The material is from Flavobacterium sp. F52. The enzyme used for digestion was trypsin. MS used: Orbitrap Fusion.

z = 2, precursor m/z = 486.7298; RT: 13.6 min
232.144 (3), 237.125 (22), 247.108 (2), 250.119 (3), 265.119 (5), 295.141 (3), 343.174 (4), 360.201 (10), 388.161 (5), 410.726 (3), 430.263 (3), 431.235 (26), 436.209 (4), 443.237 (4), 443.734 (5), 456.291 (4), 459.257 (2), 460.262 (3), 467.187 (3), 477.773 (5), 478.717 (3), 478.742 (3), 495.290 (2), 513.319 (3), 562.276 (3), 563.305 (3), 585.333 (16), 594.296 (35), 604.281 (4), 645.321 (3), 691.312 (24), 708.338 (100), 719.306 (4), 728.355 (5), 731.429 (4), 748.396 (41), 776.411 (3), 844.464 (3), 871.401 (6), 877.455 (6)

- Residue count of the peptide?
  8 residues in total.

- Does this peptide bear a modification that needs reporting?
  No modifications to list.

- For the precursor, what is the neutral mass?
  Take the m/z, subtract 1.00728, multiply what remains by 2, and you get 971.445 Da.

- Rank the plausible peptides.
  TYNYAQGR
Match confidence: very strong, 99%

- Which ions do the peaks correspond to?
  [(232.144, "y(2) +GR"), (360.201, "y(3) +Q"), (431.235, "y(4) +A"), (594.296, "y(5) +Y"), (708.338, "y(6) +N"), (871.401, "y(7) +Y"), (436.209, "y(7)^2"), (265.119, "b(2) +TY"), (343.174, "y(3)-NH3"), (691.312, "y(6)-NH3"), (247.108, "b(2)-H2O"), (237.125, "a(2)")]

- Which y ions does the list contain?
  y2, y3, y4, y5, y6 and y7.

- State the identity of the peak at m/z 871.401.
  The peak at m/z 871.401 comes from y(7), that is, the last 7 residues (YNYAQGR), charge 1+.